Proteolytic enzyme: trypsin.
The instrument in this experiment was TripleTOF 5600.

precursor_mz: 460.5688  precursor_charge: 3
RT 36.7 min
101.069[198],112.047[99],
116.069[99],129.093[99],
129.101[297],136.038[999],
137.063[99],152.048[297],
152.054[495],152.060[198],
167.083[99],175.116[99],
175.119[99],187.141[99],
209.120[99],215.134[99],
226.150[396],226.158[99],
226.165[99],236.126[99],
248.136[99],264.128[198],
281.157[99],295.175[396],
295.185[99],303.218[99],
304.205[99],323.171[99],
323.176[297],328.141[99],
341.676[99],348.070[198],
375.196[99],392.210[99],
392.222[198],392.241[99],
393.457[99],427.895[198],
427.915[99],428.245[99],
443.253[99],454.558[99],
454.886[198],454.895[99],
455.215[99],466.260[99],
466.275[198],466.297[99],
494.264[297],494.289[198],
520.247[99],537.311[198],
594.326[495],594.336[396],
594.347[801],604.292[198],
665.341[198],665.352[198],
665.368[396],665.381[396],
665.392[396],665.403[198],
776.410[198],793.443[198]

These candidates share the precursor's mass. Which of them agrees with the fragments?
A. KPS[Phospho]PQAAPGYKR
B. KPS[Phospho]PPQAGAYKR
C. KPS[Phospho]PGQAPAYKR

Candidate B, KPS[Phospho]PPQAGAYKR. b and y ion matches: 5 for A, 9 for B and 6 for C.

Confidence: 0.99
Annotated peaks:
y1 175.119
b2 226.158
b3-98 295.175
y2 303.218
PPQ internal 323.171
b4-98 392.222
precursor-98^3+ 427.915
precursor-98^3+ isotope 428.245
precursor-18^3+ 454.558
precursor-17^3+ 454.886
precursor-18^3+ isotope 454.895
y3 466.275
y9^2+ 494.264
y4 537.311
y5 594.336
y6 665.368
y7-17 776.410
y7 793.443